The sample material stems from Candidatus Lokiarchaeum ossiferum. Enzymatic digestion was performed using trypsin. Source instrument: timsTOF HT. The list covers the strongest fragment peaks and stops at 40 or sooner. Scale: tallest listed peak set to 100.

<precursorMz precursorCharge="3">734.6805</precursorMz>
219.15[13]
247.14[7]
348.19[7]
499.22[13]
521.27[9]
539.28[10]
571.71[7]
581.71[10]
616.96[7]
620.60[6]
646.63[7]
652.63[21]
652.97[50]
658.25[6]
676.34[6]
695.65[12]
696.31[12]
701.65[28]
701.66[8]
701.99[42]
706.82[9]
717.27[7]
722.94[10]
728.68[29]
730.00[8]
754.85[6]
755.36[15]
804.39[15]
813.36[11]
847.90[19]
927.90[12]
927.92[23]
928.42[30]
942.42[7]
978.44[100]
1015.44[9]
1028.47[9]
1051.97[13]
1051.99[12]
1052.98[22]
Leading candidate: VFTC[Carbamidomethyl]SVMHEALHNHYTQK (confidence 99%)
Share of listed intensity explained: 61%
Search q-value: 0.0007
Neutral mass: 2201.020 Da
Cleavage: one end was not made by the enzyme
Order taken from the database: M7-H12, Y15-Q17
Identified fragments: 539.28 is y4, 676.34 is y5, 754.85 is y12^2, 804.39 is y13^2, 847.90 is y14^2, 927.92 is y15^2, 978.44 is y16^2, 652.63 is y16^3, 1051.99 is y17^2, 701.65 is y17^3, 247.14 is b2, 348.19 is b3, 706.82 is b12^2, 1028.47 is b17^2, 521.27 is y4-18, 219.15 is a2, 728.68 is prec-18^3, 701.99 is y17^3 M+1, 928.42 is y15^2 M+1